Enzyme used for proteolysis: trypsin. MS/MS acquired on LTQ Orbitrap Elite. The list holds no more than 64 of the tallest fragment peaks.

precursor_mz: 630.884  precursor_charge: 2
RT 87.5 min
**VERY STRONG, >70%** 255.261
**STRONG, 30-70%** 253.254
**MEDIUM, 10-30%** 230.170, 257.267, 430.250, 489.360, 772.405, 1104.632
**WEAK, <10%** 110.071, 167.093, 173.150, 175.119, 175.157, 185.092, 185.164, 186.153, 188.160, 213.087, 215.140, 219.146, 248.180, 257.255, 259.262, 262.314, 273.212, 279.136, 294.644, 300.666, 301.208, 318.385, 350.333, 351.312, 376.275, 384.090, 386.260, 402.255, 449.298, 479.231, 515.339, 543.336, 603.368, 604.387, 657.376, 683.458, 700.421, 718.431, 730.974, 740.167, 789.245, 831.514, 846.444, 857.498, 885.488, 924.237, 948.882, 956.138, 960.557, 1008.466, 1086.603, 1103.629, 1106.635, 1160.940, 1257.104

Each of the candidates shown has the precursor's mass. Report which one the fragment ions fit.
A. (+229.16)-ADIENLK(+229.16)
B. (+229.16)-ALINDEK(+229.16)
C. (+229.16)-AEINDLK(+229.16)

Best fit: C
Ion types: b and y; matched: 6 for A, 4 for B and 12 for C.

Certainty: 0.99
Assignments: 230.170 -> whole tag; 273.212 -> a1; 301.208 -> b1; 376.275 -> y1; 402.255 -> a2; 430.250 -> b2; 489.360 -> y2; 515.339 -> a3; 543.336 -> b3; 604.387 -> y3; 657.376 -> b4; 700.421 -> y4-H2O; 718.431 -> y4; 772.405 -> b5; 831.514 -> y5; 857.498 -> a6; 885.488 -> b6; 960.557 -> y6